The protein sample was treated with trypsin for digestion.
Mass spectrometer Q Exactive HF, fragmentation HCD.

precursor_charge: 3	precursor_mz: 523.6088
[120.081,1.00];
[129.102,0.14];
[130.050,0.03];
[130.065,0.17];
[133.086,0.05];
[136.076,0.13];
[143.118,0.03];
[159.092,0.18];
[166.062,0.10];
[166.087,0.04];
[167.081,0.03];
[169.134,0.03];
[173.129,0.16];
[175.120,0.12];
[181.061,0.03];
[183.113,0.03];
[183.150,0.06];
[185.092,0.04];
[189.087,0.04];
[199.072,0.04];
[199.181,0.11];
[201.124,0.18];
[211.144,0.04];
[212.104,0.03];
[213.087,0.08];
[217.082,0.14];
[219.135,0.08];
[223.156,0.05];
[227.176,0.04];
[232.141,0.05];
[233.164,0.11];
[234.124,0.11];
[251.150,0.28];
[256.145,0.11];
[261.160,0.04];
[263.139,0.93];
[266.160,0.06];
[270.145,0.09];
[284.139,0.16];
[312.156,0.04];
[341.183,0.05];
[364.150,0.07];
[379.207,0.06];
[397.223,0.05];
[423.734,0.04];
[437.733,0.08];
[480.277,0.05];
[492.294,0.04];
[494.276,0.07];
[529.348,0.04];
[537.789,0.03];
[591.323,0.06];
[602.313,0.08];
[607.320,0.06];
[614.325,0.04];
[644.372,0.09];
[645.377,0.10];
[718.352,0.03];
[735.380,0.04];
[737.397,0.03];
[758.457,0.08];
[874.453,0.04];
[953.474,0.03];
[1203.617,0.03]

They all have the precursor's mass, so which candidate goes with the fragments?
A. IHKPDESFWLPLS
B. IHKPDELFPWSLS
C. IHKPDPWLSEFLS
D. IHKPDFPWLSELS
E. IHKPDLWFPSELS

The answer is C, IHKPDPWLSEFLS. Matched b and y ions stand at 3 for A, 3 for B, 9 for C, 3 for D and 3 for E.

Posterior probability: 99%
Interpreted peaks: y2 219.14 | b2 251.15 | b5 591.32 | b7 874.45 | b7^2 437.73 | b8^2 494.28 | b9^2 537.79 | b10 1203.62 | b10^2 602.31 | y2-H2O 201.12 | a2 223.16 | int(KPD) 341.18 | int(SEF) 364.15 | int(PWL) 397.22 | imm. F 120.08 | imm. W 159.09